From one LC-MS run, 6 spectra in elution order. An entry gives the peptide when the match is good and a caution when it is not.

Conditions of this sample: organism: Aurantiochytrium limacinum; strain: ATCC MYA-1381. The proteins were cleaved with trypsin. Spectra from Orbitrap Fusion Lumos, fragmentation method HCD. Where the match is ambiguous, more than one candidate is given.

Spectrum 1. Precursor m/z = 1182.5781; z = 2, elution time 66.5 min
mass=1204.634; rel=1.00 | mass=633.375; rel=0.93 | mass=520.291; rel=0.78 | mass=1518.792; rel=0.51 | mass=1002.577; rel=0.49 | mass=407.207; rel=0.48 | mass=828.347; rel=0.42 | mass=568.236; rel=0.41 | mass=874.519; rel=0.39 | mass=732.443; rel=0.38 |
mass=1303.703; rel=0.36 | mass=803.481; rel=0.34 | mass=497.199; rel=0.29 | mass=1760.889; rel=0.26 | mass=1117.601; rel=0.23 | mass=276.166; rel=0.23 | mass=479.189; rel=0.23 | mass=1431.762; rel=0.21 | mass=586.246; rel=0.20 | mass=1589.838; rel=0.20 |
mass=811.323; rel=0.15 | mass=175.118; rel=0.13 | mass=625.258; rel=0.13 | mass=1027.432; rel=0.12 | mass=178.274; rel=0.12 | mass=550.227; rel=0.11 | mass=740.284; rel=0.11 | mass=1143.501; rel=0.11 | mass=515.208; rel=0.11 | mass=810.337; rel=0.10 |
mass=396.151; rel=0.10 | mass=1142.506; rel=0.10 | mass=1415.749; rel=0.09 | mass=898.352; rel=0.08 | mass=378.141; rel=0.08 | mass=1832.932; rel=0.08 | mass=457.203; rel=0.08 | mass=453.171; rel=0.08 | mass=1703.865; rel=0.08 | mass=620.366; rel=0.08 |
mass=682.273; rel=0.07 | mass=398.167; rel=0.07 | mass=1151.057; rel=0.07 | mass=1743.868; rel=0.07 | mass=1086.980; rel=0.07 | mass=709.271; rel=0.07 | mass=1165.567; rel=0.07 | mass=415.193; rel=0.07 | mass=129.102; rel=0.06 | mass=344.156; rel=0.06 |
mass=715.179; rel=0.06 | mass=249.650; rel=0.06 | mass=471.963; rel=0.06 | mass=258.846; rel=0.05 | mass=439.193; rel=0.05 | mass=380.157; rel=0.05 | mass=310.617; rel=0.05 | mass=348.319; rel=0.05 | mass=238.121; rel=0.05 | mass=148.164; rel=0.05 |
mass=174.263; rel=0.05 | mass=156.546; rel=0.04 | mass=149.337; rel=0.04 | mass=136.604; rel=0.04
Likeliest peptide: EGGSTTAGNASQVSDGAAAVILMSR[Methyl], probability 0.55
Fragment ions: {"y12+": 1204.63, "y5+": 633.38, "y4+": 520.29, "y15+": 1518.79, "y10+": 1002.58, "y3+": 407.21, "b10-H2O+": 828.35, "y8+": 874.52, "y6+": 732.44, "y13+": 1303.70, "y7+": 803.48, "y18+": 1760.89, "y11+": 1117.60, "y2+": 276.17, "y14+": 1431.76, "b7-H2O+": 586.25, "y16+": 1589.84, "b13-H2O+ isotope": 1143.50, "b6-H2O+": 515.21, "b13-H2O+": 1142.51, "y17+": 1703.87, "y18-NH3+": 1743.87, "internal-TAGN": 344.16}

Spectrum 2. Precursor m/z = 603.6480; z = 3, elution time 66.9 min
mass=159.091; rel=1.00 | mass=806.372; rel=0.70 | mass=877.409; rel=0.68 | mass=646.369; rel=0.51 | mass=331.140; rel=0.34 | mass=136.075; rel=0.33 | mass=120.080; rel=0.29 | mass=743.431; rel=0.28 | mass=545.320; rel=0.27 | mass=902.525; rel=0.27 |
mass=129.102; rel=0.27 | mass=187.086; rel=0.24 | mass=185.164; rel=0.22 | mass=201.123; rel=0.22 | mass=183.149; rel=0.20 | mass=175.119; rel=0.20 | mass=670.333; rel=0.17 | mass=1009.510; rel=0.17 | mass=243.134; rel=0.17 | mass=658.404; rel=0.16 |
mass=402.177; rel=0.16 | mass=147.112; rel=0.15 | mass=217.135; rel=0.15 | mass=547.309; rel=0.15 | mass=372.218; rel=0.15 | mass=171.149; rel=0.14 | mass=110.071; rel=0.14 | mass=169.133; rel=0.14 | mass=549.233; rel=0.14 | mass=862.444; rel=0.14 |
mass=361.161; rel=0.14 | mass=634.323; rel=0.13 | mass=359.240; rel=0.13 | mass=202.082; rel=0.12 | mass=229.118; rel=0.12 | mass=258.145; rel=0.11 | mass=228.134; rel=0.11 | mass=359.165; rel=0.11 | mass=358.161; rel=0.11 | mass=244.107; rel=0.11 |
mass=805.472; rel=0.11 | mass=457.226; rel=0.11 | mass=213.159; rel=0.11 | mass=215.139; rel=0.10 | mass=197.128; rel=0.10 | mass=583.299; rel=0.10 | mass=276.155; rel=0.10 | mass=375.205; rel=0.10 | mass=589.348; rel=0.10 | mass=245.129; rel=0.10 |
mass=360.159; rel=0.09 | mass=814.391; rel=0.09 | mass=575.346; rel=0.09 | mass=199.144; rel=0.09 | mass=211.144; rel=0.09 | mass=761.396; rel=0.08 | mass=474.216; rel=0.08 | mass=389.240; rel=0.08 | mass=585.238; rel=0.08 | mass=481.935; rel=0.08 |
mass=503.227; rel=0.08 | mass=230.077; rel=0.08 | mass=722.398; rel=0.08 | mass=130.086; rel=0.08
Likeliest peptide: SNYHFEKPFLWLAR picked at isotope +1, probability 0.98
Cleavages seen: 8 of 13
Fragment ions: {"W immonium": 159.09, "Y immonium": 136.08, "F immonium": 120.08, "y4+": 545.32, "y7+": 902.53, "y1+": 175.12, "y5+": 658.40, "H immonium": 110.07, "y3+": 359.24, "b2+": 202.08, "y6+": 805.47, "y11+++": 481.94, "y11++": 722.40}

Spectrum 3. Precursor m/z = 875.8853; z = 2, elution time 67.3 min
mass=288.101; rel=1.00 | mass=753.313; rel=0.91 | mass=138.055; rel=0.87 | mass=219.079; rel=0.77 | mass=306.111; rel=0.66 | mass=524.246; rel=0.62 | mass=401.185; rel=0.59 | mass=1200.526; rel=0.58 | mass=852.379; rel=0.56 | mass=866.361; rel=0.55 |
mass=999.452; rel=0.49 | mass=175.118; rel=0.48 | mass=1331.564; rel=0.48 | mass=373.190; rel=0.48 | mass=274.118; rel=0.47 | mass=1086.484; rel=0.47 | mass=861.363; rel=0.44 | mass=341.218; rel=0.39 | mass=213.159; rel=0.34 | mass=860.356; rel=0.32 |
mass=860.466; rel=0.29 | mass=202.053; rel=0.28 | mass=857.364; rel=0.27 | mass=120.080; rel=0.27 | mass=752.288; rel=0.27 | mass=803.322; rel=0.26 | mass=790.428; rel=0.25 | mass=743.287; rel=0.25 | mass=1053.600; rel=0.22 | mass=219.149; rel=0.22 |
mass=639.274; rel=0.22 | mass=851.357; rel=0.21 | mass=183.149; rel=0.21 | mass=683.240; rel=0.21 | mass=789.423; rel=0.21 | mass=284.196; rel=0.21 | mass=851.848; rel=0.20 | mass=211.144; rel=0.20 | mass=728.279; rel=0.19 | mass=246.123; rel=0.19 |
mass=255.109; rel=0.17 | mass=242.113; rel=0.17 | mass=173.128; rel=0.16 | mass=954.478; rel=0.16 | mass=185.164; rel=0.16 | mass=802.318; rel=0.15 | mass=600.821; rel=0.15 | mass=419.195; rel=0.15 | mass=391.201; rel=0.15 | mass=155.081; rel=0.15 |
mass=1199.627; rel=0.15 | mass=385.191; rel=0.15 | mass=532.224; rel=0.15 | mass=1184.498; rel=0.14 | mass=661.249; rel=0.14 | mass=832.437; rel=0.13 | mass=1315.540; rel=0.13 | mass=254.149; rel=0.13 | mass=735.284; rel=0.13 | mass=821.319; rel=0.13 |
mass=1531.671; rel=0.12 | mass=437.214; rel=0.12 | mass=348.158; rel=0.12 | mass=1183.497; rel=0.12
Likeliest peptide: AM[Oxidation]SIMNSFVNDSFDR picked at isotope +1, probability 0.99
Cleavages seen: 12 of 14
Fragment ions: {"b3-H2O+": 288.10, "y6+": 753.31, "b2+": 219.08, "b3+": 306.11, "y4+": 524.25, "b4-H2O+": 401.19, "y10+": 1200.53, "y7+": 852.38, "y8+": 999.45, "y1+": 175.12, "y11+": 1331.56, "y9+": 1086.48, "F immonium": 120.08, "y5+": 639.27, "b3-CH4SO+": 242.11, "b4+": 419.20, "a4+": 391.20, "b2-CH4SO+": 155.08, "b5-H2O+": 532.22, "y10-NH3+ isotope": 1184.50, "y13+": 1531.67, "y3+": 437.21, "internal-M[Oxidation]SI": 348.16, "y10-NH3+": 1183.50}

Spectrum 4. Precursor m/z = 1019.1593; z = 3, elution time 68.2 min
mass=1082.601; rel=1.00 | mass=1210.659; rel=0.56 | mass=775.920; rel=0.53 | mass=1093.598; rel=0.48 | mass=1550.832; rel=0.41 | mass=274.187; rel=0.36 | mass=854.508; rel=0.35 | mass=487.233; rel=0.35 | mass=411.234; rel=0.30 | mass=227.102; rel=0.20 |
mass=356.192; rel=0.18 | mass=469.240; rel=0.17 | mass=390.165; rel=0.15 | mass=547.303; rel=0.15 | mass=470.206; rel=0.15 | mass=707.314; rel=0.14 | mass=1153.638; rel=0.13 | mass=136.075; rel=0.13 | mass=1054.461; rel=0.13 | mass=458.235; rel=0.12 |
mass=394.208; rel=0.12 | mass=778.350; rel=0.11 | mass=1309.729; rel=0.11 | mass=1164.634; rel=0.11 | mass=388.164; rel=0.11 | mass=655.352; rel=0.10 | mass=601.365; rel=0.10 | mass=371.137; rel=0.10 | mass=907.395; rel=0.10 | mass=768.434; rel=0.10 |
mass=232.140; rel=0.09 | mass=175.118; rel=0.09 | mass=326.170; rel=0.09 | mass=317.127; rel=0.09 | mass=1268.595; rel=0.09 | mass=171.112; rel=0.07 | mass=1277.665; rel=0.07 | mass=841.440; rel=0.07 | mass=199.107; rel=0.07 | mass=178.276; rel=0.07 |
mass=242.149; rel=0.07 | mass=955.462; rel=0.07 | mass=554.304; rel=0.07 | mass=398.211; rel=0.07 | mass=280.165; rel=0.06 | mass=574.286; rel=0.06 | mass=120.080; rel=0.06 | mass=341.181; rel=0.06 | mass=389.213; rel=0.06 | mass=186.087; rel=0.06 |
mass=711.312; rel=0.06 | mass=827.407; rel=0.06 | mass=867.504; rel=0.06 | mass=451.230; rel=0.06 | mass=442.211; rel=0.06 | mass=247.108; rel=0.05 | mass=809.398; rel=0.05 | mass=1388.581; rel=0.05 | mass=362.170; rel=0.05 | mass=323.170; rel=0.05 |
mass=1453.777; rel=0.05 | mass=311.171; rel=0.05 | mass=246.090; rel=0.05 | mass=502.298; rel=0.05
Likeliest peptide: YTEGTQAQTFCGTPEYLAPEVITGVGHGK picked at isotope +1, probability 0.90
Cleavages seen: 8 of 28
Fragment ions: {"y11+": 1093.60, "y11++": 547.30, "Y immonium": 136.08, "y12+": 1164.63, "y7+": 655.35, "y8+": 768.43, "y6+": 554.30, "y4+": 398.21, "F immonium": 120.08, "y9+": 867.50, "b2-H2O+": 247.11, "b13+": 1388.58}

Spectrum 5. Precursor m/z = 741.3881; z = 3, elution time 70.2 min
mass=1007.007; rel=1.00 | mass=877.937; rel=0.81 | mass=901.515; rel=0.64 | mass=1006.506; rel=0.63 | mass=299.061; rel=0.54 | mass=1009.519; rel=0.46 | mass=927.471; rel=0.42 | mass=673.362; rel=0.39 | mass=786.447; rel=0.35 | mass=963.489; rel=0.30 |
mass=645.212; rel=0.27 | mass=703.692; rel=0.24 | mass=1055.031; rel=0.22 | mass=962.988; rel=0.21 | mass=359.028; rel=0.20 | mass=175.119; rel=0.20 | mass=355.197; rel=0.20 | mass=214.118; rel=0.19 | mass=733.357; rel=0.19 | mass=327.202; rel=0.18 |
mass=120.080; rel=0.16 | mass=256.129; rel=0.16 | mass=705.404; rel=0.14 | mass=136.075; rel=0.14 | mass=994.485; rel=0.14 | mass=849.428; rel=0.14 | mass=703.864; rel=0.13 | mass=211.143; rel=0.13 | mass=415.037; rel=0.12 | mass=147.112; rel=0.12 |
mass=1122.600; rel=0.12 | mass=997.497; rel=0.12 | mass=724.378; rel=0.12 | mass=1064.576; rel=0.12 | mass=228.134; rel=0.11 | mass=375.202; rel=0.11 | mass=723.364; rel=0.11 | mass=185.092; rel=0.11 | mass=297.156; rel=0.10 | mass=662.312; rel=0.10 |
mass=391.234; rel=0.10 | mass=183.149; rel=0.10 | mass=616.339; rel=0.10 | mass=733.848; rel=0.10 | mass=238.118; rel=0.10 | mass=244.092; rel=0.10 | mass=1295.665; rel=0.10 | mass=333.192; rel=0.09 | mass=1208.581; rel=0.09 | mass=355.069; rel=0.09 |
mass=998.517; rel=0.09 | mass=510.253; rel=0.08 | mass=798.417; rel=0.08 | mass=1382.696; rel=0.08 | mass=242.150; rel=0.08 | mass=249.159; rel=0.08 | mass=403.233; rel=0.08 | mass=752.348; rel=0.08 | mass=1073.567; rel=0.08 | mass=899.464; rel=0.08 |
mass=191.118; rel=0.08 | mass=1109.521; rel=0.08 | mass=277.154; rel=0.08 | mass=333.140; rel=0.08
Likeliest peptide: IPSAVGYQPTLATDLGALQER plus a sodium ion in place of a proton (+21.982 Da), site not determined, probability 0.90
Fragment ions: {"y19++ isotope": 1007.01, "y16++": 877.94, "y19++": 1006.51, "y17++": 927.47, "y6+": 673.36, "y7+": 786.45, "y18++ isotope": 963.49, "y20+++": 703.69, "y20++": 1055.03, "y18++": 962.99, "y1+": 175.12, "internal-PSAV": 355.20, "internal-PSA": 256.13, "Y immonium": 136.08, "y15++": 849.43, "y13++": 703.86, "b2+": 211.14, "b10-NH3+": 997.50, "internal-AVG": 228.13, "a2+": 183.15, "y5+": 616.34, "internal-PSA-H2O": 238.12, "b8-H2O+": 798.42, "internal-LGA": 242.15}

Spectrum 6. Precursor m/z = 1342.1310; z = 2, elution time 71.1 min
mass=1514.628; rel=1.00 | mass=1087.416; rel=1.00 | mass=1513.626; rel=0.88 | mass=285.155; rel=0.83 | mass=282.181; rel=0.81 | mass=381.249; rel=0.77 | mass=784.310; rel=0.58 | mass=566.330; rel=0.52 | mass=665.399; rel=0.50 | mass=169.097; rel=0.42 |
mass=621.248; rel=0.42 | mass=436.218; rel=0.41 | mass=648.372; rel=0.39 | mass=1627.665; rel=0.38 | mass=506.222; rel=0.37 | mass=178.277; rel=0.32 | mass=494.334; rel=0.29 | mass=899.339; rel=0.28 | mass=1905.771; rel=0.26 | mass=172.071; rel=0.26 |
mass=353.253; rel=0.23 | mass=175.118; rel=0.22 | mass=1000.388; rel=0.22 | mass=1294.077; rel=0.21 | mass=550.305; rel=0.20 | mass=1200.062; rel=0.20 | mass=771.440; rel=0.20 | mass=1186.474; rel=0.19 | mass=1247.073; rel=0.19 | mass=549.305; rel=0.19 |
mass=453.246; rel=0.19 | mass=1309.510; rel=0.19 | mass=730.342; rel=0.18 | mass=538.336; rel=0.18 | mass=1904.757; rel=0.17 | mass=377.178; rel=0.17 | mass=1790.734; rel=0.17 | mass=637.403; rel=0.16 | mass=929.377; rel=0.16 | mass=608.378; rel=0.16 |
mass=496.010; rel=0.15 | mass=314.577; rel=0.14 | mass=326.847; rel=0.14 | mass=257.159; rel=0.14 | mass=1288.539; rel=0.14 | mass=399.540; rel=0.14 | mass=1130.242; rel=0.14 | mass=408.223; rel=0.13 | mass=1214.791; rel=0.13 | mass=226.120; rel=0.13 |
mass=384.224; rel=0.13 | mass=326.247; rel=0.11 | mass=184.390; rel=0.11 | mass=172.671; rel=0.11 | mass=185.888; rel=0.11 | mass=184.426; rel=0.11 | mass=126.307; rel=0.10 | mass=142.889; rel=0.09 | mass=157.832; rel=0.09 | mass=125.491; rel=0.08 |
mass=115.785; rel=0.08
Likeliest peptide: NGIPAIVINYNPETVSTDYDESDR picked at isotope +1, probability 0.95; NGIPAIVIN[Deamidated]YNPETVSTDYDESDR, probability 0.05
Either deamidation, or the instrument picked a heavier isotope.
Cleavages seen: 18 of 23
Fragment ions for the leading candidate: {"y13+ isotope": 1514.63, "y9+": 1087.42, "y13+": 1513.63, "b3+": 285.16, "internal-IPA": 282.18, "internal-PAIV": 381.25, "y6+": 784.31, "b6+": 566.33, "b7+": 665.40, "internal-PA": 169.10, "y5+": 621.25, "b5-NH3+": 436.22, "b7-NH3+": 648.37, "y14+": 1627.67, "y4+": 506.22, "internal-PAIVI": 494.33, "y7+": 899.34, "y16+ isotope": 1905.77, "b2+": 172.07, "y1+": 175.12, "y8+": 1000.39, "b6-NH3+ isotope": 550.31, "y10+": 1186.47, "b6-NH3+": 549.31, "b5+": 453.25, "a6+": 538.34, "y16+": 1904.76, "y3+": 377.18, "y15+": 1790.73, "a7+": 637.40, "internal-PAIVIN": 608.38, "a3+": 257.16}